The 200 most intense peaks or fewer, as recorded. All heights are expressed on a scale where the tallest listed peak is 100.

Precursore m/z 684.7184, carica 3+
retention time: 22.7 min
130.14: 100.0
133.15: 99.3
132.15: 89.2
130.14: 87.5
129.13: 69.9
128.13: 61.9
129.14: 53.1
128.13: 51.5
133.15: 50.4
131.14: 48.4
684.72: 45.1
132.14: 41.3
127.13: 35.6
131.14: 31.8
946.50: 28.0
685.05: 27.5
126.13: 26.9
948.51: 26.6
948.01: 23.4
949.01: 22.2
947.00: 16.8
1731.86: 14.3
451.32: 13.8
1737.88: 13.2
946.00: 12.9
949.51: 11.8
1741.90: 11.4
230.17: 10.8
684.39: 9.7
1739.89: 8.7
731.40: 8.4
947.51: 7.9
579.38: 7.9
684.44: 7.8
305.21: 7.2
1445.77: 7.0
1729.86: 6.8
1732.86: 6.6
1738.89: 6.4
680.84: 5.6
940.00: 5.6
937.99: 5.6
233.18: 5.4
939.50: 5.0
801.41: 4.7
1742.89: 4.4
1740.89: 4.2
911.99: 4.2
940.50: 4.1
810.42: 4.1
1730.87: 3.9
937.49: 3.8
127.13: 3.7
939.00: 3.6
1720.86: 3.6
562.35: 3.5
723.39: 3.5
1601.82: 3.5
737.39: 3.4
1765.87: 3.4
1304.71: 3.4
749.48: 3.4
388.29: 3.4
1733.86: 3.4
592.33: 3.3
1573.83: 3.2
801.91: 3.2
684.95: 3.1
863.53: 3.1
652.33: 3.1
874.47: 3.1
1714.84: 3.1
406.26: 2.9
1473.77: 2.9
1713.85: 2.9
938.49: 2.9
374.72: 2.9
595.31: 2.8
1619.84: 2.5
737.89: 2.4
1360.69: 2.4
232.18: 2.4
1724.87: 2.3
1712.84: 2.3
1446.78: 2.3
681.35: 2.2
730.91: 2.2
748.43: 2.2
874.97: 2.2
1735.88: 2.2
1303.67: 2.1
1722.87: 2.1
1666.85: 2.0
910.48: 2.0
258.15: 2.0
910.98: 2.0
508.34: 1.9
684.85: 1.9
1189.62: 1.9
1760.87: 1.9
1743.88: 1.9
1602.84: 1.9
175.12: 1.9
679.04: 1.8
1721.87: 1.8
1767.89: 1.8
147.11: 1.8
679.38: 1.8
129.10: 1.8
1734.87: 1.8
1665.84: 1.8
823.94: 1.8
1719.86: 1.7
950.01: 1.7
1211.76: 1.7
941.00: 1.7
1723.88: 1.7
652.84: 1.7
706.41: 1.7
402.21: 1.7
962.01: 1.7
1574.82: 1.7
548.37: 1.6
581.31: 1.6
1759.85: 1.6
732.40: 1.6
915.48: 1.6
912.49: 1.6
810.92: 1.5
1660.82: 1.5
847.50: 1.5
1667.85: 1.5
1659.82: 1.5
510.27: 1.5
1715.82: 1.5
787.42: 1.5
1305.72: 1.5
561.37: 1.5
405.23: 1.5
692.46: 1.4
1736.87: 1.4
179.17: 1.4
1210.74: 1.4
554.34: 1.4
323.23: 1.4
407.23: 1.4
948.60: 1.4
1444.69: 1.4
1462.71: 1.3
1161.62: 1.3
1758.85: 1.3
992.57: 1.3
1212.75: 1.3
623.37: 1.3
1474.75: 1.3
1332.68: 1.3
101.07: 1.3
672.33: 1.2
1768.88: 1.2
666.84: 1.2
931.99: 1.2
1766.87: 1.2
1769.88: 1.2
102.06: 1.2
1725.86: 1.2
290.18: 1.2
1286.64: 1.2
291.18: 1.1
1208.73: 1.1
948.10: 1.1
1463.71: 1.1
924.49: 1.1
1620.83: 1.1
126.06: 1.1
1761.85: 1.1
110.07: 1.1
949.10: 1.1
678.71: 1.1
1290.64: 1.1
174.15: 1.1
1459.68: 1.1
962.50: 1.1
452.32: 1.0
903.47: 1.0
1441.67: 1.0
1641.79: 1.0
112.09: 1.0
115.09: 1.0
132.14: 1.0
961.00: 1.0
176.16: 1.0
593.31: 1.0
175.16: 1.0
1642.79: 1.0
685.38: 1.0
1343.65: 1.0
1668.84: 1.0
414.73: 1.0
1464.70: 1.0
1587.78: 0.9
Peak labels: reporter (130.14), reporter (133.15), reporter (132.15), reporter (130.14), reporter (129.13), reporter (128.13), reporter (129.14), reporter (128.13), reporter (133.15), reporter (131.14), p(3+) (684.72), reporter (132.14), reporter (127.13), reporter (131.14), p(3+) M+1 (685.05), reporter (126.13), y(1) (451.32), b(4)-NH3 (731.40), y(2) (579.38), cleaved tag (305.21), a(11) (1445.77), b(10)(2+) (680.84), b(12)(2+) (801.41), reporter (127.13), y(2)-NH3 (562.35), b(12) (1601.82), b(11)(2+) (737.39), y(9) (1304.71), y(4) (749.48), b(3) (592.33), a(12) (1573.83), b(12)(2+) M+1 (801.91), y(5) (863.53), b(9)(2+) (652.33), b(1) (406.26), b(11) (1473.77), b(4)(2+) (374.72), b(8)(2+) (595.31), b(11)(2+) M+1 (737.89), b(10) (1360.69), a(11) M+1 (1446.78), b(10)(2+) M+1 (681.35), y(10)(2+) (730.91), b(4) (748.43), b(9) (1303.67), b(8) (1189.62), b(12) M+1 (1602.84), p-NH3(3+) (679.04), p-NH3(3+) M+1 (679.38), y(12)(2+) (823.94), b(4)-NH3 M+1 (732.40), b(6)-NH3 (915.48), y(9) M+1 (1305.72), y(2)-H2O (561.37), y(3) (692.46), a(8) (1161.62), y(6) (992.57), a(10) (1332.68), immonium Q (101.07), b(10)-NH3(2+) (672.33), immonium E (102.06), b(9)-NH3 (1286.64), p-H2O(3+) (678.71), y(1) M+1 (452.32), immonium R-NH3 (112.09), reporter (132.14), b(10)-NH3 (1343.65), b(5)-NH3(2+) (414.73)
Call: [TMTpro]-TGERPSQENGIQK[TMTpro]
Assignment confidence: almost certain, 99%
Chemical formula: C74[13C]14H148N22[15N]4O29 | Bond coverage: 9 of 12 | Protein match: Oxysterol-binding protein-related protein 2 (OSBPL2, Q9H1P3) | Residues: 47-59 | Precursor neutral mass: 2051.133 Da | Stretches of unproven order: G2-E3, P5-Q7

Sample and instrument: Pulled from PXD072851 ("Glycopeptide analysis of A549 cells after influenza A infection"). The sample: organism: Homo sapiens; influenza A virus; strain: A549; material: cells; fraction: F13. Peptides were generated by digestion with trypsin. How were the ions fragmented? By HCD.